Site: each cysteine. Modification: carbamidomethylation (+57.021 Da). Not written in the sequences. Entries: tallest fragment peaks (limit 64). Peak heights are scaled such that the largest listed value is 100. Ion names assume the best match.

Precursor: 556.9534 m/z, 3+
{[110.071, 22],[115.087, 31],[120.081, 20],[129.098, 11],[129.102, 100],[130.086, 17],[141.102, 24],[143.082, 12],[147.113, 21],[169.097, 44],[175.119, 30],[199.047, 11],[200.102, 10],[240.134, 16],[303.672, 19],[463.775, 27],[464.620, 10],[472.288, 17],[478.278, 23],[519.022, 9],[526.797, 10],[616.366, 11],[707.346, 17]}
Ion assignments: none
Candidates: none found
Neutral mass: 1667.838 Da

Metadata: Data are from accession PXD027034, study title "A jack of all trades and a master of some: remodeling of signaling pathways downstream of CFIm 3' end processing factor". Sample origin: Homo sapiens. Experimental condition: material: cultured cells (cell line). Spectrometer: Q Exactive HF.